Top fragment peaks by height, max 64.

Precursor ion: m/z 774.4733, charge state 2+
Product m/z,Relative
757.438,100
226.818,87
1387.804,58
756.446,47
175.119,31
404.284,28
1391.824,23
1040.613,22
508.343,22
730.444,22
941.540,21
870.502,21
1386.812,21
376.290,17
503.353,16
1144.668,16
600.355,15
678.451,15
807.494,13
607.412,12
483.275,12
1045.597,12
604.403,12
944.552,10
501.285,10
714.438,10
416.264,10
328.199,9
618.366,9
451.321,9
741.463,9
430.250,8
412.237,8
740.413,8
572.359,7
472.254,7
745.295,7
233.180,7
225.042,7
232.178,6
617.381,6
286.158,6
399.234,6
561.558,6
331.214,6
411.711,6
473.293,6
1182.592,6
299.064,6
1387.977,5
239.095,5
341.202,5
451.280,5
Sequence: (tmtpro)-VVTHEAVGK(tmtpro) - secure, 99%
Modifications: a TMTpro tag on the N-terminus and a TMTpro tag on K9
Formula: C57[13C]14H120N14[15N]4O19
Error: -0.5 ppm
Matched intensity: 30%
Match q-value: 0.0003
Precursor neutral mass: 1546.932 Da
Residues the ladder does not order: none
Ions assigned:
ion	m/z
y(1) +K(tmtpro)	451.321
y(2) +G	508.343
y(3) +V	607.412
y(4) +A	678.451
y(5) +E	807.494
y(6) +H	944.552
y(7) +T	1045.597
y(8) +V	1144.668
b(1) +(tmtpro)-V	404.284
b(2) +V	503.353
b(3) +T	604.403
b(4) +H	741.463
b(5) +E	870.502
b(6) +A	941.540
b(7) +V	1040.613
y(4)-NH3²⁺	331.214
a(1)	376.290

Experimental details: Enzyme: trypsin. For these measurements the instrument was Orbitrap Fusion Lumos.